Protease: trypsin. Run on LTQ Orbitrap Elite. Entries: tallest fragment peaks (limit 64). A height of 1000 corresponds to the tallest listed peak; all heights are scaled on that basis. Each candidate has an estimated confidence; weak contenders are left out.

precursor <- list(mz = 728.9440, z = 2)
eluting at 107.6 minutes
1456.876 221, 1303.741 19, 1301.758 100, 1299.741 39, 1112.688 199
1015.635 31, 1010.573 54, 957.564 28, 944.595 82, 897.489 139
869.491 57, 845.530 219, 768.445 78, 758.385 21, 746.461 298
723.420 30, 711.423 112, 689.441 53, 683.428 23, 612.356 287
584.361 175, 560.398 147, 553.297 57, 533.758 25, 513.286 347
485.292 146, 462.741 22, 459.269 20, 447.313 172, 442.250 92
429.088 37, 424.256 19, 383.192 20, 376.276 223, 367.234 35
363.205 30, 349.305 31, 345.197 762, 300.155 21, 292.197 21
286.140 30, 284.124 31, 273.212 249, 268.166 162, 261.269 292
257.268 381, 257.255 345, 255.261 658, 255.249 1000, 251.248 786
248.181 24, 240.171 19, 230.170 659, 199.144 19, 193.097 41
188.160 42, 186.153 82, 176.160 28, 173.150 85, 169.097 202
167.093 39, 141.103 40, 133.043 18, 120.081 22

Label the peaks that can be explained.
345.197 (b1); 230.170 (intact tag); 513.286 (b3); 746.461 (y5); 612.356 (b4); 376.276 (y1); 1456.876 (p); 845.530 (y6); 1112.688 (y9); 584.361 (a4); 447.313 (y2); 268.166 (int PAV); 560.398 (y3); 485.292 (a3); 897.489 (b7); 711.423 (b5); 442.250 (b2); 944.595 (y7); 768.445 (b6); 869.491 (a7); 553.297 (int PAVVGE); 1010.573 (b8); 689.441 (y4); 367.234 (int PAVV); 1015.635 (y8); 286.140 (int VGE); 683.428 (a5); 300.155 (int GEL); 424.256 (int PAVVG)

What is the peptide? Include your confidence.
(+229.16)-DPAVVGELAK(+229.16)
Est. probability: 0.99